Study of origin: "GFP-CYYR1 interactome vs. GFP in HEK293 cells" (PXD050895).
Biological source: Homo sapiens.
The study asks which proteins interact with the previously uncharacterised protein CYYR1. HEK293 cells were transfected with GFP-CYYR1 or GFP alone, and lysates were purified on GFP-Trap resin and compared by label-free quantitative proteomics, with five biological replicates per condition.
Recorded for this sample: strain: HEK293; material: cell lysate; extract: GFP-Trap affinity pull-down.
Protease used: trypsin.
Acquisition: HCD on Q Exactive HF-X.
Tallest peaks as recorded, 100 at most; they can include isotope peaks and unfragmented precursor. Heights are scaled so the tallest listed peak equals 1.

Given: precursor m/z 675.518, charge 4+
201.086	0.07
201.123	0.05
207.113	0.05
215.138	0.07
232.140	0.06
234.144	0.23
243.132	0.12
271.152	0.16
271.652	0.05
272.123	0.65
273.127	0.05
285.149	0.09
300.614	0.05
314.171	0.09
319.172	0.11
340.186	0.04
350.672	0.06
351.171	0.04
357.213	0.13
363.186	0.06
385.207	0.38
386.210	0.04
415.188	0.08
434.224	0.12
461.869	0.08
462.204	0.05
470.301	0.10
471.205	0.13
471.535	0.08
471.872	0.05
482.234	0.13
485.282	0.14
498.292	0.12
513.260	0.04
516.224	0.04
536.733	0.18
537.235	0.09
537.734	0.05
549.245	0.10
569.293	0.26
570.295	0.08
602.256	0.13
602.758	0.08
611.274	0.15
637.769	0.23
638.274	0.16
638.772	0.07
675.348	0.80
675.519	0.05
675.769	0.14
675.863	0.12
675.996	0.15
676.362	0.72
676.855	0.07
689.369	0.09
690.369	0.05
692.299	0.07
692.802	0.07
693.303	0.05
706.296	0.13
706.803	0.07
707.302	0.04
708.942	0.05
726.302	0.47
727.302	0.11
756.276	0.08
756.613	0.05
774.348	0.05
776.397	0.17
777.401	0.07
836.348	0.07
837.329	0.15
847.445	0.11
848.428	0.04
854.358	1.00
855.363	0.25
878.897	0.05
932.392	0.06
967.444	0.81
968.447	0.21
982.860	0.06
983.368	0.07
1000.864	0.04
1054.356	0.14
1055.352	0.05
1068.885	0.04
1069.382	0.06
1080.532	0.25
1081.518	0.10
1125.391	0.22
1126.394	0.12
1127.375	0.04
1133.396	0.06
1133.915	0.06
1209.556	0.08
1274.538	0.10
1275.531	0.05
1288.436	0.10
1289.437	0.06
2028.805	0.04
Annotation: 234.144 -> y2, 285.149 -> b4²⁺, 350.672 -> b5²⁺, 351.171 -> b5²⁺ M+1, 363.186 -> y3, 415.188 -> b6²⁺, 434.224 -> y4, 471.205 -> b11³⁺, 471.535 -> b11³⁺ M+1, 471.872 -> b11³⁺ M+2, 536.733 -> b8²⁺, 537.235 -> b8²⁺ M+1, 537.734 -> b8²⁺ M+2, 549.245 -> y5, 569.293 -> b4, 570.295 -> b4 M+1, 602.256 -> b9²⁺, 602.758 -> b9²⁺ M+1, 637.769 -> b10²⁺, 638.274 -> b10²⁺ M+1, 638.772 -> b10²⁺ M+2, 675.519 -> precursor⁴⁺, 675.769 -> precursor⁴⁺ M+1, 706.296 -> b11²⁺, 706.803 -> b11²⁺ M+1, 707.302 -> b11²⁺ M+2, 1054.356 -> y9, 1055.352 -> y9 M+1, 1125.391 -> y10, 1126.394 -> y10 M+1, 1133.396 -> b18²⁺, 1274.538 -> b10, 1275.531 -> b10 M+1, 1288.436 -> y11, 1289.437 -> y11 M+1
Likeliest peptide: FRQHMENEMAHYACD(-h2o)CW(ox)DAESK (90%)
PTMs: dehydration on D15 and oxidation on W17
Chemical formula: C113H159N33O37S4
Calculated monoisotopic mass: 2698.0457 Da
Backbone bonds with an ion: 13 of 21
Protein: Glycine--tRNA ligase (GARS1, P41250)
Position in protein: 429-450
Precursor neutral mass: 2698.043 Da